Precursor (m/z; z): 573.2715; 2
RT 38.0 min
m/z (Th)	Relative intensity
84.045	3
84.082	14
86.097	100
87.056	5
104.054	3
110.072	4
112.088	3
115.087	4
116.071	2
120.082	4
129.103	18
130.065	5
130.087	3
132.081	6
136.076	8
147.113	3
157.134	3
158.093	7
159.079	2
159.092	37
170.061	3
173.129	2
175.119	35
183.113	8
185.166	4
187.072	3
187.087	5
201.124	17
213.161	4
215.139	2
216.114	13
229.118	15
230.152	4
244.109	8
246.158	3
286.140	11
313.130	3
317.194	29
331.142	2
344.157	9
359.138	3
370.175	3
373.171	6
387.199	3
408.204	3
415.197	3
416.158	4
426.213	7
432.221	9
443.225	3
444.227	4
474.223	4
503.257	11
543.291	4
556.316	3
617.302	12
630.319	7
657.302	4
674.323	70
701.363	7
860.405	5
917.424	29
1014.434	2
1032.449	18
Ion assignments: 86.097 is immonium L/I | 87.056 is immonium N | 112.088 is immonium R-NH3 | 158.093 is y1-NH3 | 159.079 is int(AD-CO) | 159.092 is immonium W | 175.119 is y1 | 187.072 is int(AD) | 201.124 is a2 | 216.114 is int(GW-CO) | 229.118 is b2 | 244.109 is int(GW) | 246.158 is y2 | 286.140 is b3 | 317.194 is y3 | 359.138 is int(DGW) | 415.197 is y4-NH3 | 416.158 is int(DGWG) | 432.221 is y4 | 503.257 is y5 | 617.302 is y6 | 657.302 is y7-NH3 | 674.323 is y7 | 860.405 is y8 | 917.424 is y9 | 1014.434 is y10-H2O | 1032.449 is y10
Possible identities:
#1 IDGWGNADAAR: 99%
PTMs: none
Chemical formula: C48H72N16O17
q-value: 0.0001

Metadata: Proteolytic enzyme: trypsin. Acquisition details: instrument Q Exactive, fragmentation HCD.